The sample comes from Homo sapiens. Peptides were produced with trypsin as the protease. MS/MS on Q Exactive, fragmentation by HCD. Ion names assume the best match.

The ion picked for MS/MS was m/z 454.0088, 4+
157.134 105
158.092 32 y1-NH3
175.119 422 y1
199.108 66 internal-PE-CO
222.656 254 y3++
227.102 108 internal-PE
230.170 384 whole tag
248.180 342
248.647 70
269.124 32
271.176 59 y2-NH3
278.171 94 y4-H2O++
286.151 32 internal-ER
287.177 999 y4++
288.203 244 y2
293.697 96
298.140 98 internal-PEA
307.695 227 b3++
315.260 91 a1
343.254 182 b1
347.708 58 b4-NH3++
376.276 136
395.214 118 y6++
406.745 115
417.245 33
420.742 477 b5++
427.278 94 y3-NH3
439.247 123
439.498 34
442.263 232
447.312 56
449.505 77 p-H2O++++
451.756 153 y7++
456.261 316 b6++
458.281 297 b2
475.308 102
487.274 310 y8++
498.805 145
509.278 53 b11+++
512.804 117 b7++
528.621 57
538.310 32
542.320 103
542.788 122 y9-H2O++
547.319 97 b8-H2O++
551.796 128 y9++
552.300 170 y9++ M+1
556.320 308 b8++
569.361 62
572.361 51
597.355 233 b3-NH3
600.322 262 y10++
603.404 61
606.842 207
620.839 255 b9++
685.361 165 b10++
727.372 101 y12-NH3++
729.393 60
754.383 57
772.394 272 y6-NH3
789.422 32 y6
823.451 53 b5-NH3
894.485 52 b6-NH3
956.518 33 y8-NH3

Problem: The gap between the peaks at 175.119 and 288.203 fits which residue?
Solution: The two peaks differ by 113.084; this matches leucine or isoleucine (L/I), residue mass 113.084.

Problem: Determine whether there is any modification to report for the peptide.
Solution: Yes, the peptide carries a TMT 6/10/11-plex tag on the N-terminus.

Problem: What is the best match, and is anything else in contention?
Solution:
1. [TMT6plex]-IDRPEAISEERLR (confidence 99%)

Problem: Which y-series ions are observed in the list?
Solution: y1, y2, y3, y4, y6, y7, y8, y9 and y10.

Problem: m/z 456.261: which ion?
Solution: m/z 456.261: b6++, the first 6 residues (IDRPEA), charge 2+.

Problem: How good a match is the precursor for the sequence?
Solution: m/z (calc) = 454.0087; error = +0.2 ppm.

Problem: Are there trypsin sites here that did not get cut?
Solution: 1 (after R11).